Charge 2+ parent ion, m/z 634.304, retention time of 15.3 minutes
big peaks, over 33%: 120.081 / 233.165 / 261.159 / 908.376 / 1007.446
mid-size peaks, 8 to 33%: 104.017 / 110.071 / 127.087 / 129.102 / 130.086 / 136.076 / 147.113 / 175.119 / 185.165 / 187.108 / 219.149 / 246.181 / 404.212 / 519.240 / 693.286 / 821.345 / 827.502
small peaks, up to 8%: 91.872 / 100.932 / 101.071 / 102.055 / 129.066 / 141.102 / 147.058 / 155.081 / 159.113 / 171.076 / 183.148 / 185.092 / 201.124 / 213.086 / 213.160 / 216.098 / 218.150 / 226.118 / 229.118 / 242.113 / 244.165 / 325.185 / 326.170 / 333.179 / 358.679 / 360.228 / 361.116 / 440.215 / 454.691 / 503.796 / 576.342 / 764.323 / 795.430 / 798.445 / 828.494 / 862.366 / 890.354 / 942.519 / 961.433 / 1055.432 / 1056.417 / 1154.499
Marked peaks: y1 +K (147.113) | y2 +A (218.150) | y3 +S[Formyl] (333.179) | y4 +A (404.212) | y5 +D (519.240) | y6 +C[Propionamide] (693.286) | y7 +A (764.323) | y8 +G (821.345) | y9 +S (908.376) | y9++ (454.691) | y10 +V (1007.446) | b2 +LF (261.159) | b3 +V (360.228) | y1-H2O (129.102) | y1-NH3 (130.086) | y2-NH3 (201.124) | a2 (233.165) | internal GA-CO (101.071) | internal GA (129.066) | internal VS-CO (159.113) | internal VS (187.108) | internal SGA (216.098) | internal AC[Propionamide]D (361.116) | immonium F (120.081)
Best hit: LFVSGAC[Propionamide]DAS[Formyl]AK (90%)
Share of listed intensity explained: 69%; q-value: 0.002; Source protein: Guanine nucleotide-binding protein G(I)/G(S)/G(T) subunit beta-1 (GNB1, P62873); Residues: 198-209; Precursor neutral mass: 1266.593 Da; Residues the ladder does not order: L1-F2

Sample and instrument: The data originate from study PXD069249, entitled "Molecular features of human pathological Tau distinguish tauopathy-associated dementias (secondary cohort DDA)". Biological source: Homo sapiens. Experimental condition: material: brain tissue, Brodmann area 39; extract: sarkosyl-insoluble fraction; clinical group: progressive supranuclear palsy. The proteins were cleaved with trypsin. MS2 spectra: HCD, acquired on Q Exactive HF.